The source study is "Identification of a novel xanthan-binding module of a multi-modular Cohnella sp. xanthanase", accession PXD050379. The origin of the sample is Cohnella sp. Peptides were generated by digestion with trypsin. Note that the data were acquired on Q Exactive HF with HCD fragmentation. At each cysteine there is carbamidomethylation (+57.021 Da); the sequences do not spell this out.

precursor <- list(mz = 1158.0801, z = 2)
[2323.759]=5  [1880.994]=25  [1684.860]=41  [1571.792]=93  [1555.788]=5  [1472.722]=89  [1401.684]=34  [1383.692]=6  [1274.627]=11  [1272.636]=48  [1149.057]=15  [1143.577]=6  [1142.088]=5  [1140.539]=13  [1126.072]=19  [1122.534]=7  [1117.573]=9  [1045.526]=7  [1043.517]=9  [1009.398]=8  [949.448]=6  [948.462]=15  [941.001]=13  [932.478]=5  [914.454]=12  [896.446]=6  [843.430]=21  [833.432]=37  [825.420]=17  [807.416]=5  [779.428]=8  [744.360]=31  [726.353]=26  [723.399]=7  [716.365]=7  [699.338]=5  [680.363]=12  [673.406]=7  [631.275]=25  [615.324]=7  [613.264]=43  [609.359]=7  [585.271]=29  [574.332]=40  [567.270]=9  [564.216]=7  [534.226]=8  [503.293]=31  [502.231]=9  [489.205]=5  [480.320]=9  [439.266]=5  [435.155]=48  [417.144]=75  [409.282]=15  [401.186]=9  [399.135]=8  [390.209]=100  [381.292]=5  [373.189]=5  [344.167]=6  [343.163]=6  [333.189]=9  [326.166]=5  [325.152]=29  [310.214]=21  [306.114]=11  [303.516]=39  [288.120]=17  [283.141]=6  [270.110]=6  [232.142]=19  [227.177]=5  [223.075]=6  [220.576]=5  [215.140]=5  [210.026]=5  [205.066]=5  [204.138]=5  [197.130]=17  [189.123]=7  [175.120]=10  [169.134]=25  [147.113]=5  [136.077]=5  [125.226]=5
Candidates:
1. ETGM[Oxidation]PVLVAENPLDCVAIGTGR, 50%
2. ETGM[Oxidation]PVIVAENPLDCVAIGTGR, 50%
The sequence fits with Ile and with Leu.
Neutral mass: 2314.146 Da
Peak annotations (first sequence):
- 175.120: y1
- 232.142: y2
- 333.189: y3
- 390.209: y4
- 503.293: y5
- 574.332: y6
- 673.406: y7
- 833.432: y8
- 948.462: y9
- 1272.636: y12
- 1401.684: y13
- 1472.722: y14
- 1571.792: y15
- 1684.860: y16
- 1880.994: y18
- 941.001: y18²⁺
- 288.120: b3
- 435.155: b4
- 631.275: b6
- 744.360: b7
- 843.430: b8
- 914.454: b9
- 1043.517: b10
- 373.189: y4-NH3
- 1383.692: y13-H2O
- 932.478: y18-NH3²⁺
- 270.110: b3-H2O
- 417.144: b4-H2O
- 613.264: b6-H2O
- 680.363: b7-CH4SO
- 726.353: b7-H2O
- 779.428: b8-CH4SO
- 825.420: b8-H2O
- 896.446: b9-H2O
- 1140.539: b11-NH3
- 716.365: a7
- 1126.072: parent-CH4SO²⁺
- 1149.057: parent-H2O²⁺
- 169.134: int. PV-CO
- 197.130: int. PV
- 205.066: int. GM[Oxidation]
- 306.114: int. TGM[Oxidation]
- 310.214: int. PVL
- 344.167: int. M[Oxidation]PV
- 401.186: int. GM[Oxidation]PV
- 409.282: int. PVLV
- 480.320: int. PVLVA
- 585.271: int. PLDCV
- 609.359: int. PVLVAE